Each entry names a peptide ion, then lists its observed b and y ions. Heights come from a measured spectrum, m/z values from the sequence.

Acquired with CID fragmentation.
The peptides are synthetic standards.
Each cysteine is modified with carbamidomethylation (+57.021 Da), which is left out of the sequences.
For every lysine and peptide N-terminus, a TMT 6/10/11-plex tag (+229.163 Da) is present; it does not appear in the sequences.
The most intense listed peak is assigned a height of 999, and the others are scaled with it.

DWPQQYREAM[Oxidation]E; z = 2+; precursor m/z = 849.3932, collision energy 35
295.096   10 = y2
345.197   999 = b1
531.276   450 = b2
584.259   10 = y9(2+)
602.309   190 = b7(2+)
628.329   30 = b3
651.277   50 = y5
666.830   260 = b8(2+)
677.298   90 = y10(2+)
702.349   230 = b9(2+)
756.388   140 = b4
775.867   250 = b10(2+)
814.340   70 = y6
884.446   220 = b5
942.399   50 = y7
1047.510   150 = b6
1070.457   40 = y8
1167.510   480 = y9
1203.611   20 = b7
1332.653   10 = b8
1353.589   509 = y10
1403.691   30 = b9

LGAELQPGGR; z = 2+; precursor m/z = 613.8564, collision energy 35
175.119   20 = y1
343.254   250 = b1
386.215   400 = y4
400.276   120 = b2
471.313   170 = b3
514.273   80 = y5
600.355   569 = b4
627.357   529 = y6
713.440   280 = b5
756.400   120 = y7
827.437   110 = y8
841.498   999 = b6
884.458   699 = y9
995.572   30 = b8
1052.594   110 = b9

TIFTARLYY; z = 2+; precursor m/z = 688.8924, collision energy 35
307.668   10 = y4(2+)
331.218   320 = b1
345.145   120 = y2
444.302   320 = b2
458.229   70 = y3
460.282   999 = b6(2+)
516.824   350 = b7(2+)
591.370   320 = b3
598.355   689 = b8(2+)
614.330   60 = y4
692.418   220 = b4
763.455   190 = b5
786.414   210 = y6
919.556   50 = b6
933.483   599 = y7
1032.640   40 = b7
1046.567   519 = y8
1195.704   20 = b8